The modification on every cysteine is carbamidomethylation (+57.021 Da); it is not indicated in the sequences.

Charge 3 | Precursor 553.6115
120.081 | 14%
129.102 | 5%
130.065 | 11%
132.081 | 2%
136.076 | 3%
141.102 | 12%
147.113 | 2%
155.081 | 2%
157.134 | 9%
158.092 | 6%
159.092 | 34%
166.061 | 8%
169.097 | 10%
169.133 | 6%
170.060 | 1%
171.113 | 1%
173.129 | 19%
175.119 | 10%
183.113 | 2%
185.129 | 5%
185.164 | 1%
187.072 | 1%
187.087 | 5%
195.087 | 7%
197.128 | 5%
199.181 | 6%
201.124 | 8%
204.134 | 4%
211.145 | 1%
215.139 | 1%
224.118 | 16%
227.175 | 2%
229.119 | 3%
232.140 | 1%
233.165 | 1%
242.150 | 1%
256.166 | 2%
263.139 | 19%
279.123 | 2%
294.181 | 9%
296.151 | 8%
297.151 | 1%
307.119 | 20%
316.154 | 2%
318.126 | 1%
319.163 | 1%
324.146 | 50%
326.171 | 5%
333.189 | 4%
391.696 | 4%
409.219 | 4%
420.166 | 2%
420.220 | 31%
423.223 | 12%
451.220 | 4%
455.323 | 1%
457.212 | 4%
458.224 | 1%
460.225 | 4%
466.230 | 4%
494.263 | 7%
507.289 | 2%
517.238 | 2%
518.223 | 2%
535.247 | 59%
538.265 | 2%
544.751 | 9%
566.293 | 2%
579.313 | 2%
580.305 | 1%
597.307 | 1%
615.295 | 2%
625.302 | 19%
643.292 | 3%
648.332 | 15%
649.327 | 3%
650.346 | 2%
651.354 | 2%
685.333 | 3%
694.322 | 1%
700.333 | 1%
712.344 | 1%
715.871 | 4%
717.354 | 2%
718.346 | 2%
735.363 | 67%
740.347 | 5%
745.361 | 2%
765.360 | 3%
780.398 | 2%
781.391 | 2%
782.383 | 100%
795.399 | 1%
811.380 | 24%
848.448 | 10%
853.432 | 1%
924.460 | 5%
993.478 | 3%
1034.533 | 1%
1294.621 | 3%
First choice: APPVEMWISIDSTGR
Certainty: 0.99
Alternative assignments: none
Modifications: none; Monoisotopic mass: 1657.8134 Da; Precursor neutral mass: 1657.813 Da
Assignments:
mz,ion
141.102,a2
158.092,y1-NH3
159.092,Imm-W
169.097,b2
169.133,int. PV-CO
173.129,int. IS-CO
175.119,y1
183.113,int. IS-H2O
197.128,int. PV
201.124,int. IS
229.119,int. VE
232.140,y2
294.181,int. PPV
316.154,y6-NH3++
318.126,int. MW
326.171,int. PVE
333.189,y3
420.220,y4
423.223,int. PPVE
457.212,int. PVEM
494.263,b5
517.238,y5-H2O
518.223,y5-NH3
535.247,y5
597.307,a6
625.302,b6
643.292,int. PVEMW
648.332,y6
717.354,y7-H2O
735.363,y7
740.347,int. PPVEMW
811.380,b7
848.448,y8
924.460,b8
993.478,b9-H2O
1034.533,y9
1294.621,y11

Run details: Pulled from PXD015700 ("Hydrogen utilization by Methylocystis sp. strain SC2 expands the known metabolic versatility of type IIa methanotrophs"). In terms of species, the sample is from Methylocystis hydrogenophila. Experimental condition: strain: SC2; material: cells. Enzyme used for proteolysis: trypsin. Instrument used: Q Exactive.